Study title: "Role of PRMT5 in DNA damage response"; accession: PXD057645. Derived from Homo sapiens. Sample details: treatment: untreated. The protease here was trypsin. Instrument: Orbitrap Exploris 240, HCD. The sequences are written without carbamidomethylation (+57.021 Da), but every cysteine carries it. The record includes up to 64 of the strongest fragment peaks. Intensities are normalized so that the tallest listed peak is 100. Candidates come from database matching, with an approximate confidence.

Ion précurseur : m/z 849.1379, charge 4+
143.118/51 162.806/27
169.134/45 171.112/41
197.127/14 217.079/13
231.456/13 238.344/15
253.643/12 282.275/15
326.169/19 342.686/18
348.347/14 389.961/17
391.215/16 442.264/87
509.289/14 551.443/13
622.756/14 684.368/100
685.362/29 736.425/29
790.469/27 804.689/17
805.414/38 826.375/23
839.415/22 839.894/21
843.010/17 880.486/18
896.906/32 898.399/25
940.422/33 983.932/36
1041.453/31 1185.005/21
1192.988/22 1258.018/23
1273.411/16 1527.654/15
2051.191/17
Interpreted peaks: y4 = 442.264; y16^2 = 896.906; y17^2 +S = 940.422; y18^2 +S = 983.932; y19^2 +D = 1041.453; b2 +AV = 171.112; b6 = 684.368; b6^2 = 342.686; b7^2 +P = 391.215; b8 +V = 880.486; a2 = 143.118; int. PV-CO = 169.134; int. PV = 197.127; int. ES = 217.079; int. PVE = 326.169
Potential peptides: {"AVEKQQPVESSEDSSDESDSSSEEEKKPPTK": 0.90}
Modifications: none; Molecular formula: C137H221N37O63; Precursor error: -0.1 ppm; Share of listed intensity explained: 52%; Bonds covered: 9 of 30; Protein: Nucleolar and coiled-body phosphoprotein 1 (NOLC1, Q14978); Protein positions: 312-342; Protein's organism: Homo sapiens; Neutral mass: 3392.522 Da; Order not fixed by the main ion series: A1-V2, E3-Q6, E9-E12, D16-K27, P28-K31